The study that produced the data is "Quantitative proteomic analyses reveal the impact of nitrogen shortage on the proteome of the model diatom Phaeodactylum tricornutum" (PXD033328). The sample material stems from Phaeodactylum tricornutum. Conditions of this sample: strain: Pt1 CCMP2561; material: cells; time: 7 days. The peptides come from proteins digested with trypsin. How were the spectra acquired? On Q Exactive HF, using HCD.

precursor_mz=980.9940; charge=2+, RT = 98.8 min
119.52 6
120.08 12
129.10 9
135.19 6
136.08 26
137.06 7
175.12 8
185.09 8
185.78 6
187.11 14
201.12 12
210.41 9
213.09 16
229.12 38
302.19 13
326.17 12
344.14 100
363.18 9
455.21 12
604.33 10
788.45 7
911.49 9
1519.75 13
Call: VEDVPDLEFEALQLSEK
Match probability: 90%
Not ruled out: none found
Modified residues: none
Chemical formula: C87H137N19O32
Mass error: +2.9 ppm
Bond coverage: 5 of 16
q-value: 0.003
Protein match: Arginase (PTTT1_LOCUS21982, A0A8J9S5Z0)
Precursor neutral mass: 1959.973 Da
Residues whose order the peaks leave open: V1-E2, V4-E10, A11-L12, Q13-L14, S15-K17
Marked peaks:
344.14	b3
229.12	b2
213.09	int PD
326.17	int PDL
120.08	F immonium
455.21	int PDLE
201.12	a2
604.33	y5
363.18	y3
129.10	y1-H2O
185.09	int PD-CO
788.45	y7